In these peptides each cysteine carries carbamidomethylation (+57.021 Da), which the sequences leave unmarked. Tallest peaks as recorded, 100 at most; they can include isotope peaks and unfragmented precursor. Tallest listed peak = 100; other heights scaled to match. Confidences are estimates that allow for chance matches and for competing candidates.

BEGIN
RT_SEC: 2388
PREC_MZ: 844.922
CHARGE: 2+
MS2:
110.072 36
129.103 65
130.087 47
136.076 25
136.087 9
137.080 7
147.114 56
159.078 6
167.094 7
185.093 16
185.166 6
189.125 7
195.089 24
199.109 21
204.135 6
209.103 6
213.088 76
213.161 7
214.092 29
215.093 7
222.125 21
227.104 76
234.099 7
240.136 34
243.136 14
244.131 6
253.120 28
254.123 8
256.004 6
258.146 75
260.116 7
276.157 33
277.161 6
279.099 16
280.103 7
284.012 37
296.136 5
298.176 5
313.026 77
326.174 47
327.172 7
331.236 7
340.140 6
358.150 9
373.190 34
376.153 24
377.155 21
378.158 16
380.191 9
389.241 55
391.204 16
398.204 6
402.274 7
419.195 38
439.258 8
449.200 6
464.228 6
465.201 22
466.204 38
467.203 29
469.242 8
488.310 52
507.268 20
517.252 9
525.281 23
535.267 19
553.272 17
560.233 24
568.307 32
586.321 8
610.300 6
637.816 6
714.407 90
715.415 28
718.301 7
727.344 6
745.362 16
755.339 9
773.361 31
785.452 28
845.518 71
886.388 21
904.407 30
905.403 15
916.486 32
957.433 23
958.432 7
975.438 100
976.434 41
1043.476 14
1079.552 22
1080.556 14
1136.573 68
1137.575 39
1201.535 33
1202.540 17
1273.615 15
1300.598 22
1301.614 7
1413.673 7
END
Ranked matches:
- ASVGTHGYMAPEVLQ[Deamidated]K	0.99
Elemental formula: C74H117N19O24S | Explained intensity: 63% | Bond coverage: 12 of 15 | Measured neutral mass: 1687.829 Da
What each peak is:
| m/z | ion |
|---|---|
| 147.11 | y1 |
| 276.16 | y2 |
| 389.24 | y3 |
| 488.31 | y4 |
| 714.41 | y6 |
| 785.45 | y7 |
| 916.49 | y8 |
| 1079.55 | y9 |
| 1136.57 | y10 |
| 1273.62 | y11 |
| 159.08 | b2 |
| 258.15 | b3 |
| 553.27 | b6 |
| 610.30 | b7 |
| 773.36 | b8 |
| 904.41 | b9 |
| 975.44 | b10 |
| 1201.54 | b12 |
| 1300.60 | b13 |
| 1413.67 | b14 |
| 129.10 | y1-H2O |
| 130.09 | y1-NH3 |
| 240.14 | b3-H2O |
| 398.20 | b5-H2O |
| 535.27 | b6-H2O |
| 886.39 | b9-H2O |
| 957.43 | b10-H2O |
| 525.28 | a6 |
| 745.36 | a8 |
| 167.09 | internal-HG-CO |
| 185.17 | internal-VL-CO |
| 195.09 | internal-HG |
| 199.11 | internal-PE-CO |
| 213.16 | internal-VL |
| 227.10 | internal-PE |
| 243.14 | internal-LQ[Deamidated] |
| 244.13 | internal-SVG |
| 296.14 | internal-GTH |
| 326.17 | internal-PEV |
| 358.15 | internal-HGY |
| 439.26 | internal-PEVL |
| 110.07 | imm. H |
| 136.08 | imm. Y |
| 137.08 | imm. Y iso1 |
| 277.16 | y2 iso1 |
| 715.42 | y6 iso1 |
| 905.40 | b9 iso1 |
| 958.43 | b10-H2O iso1 |
| 976.43 | b10 iso1 |
| 1080.56 | y9 iso1 |
| 1137.58 | y10 iso1 |
| 1202.54 | b12 iso1 |

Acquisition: organism=Homo sapiens. Fragmented by HCD.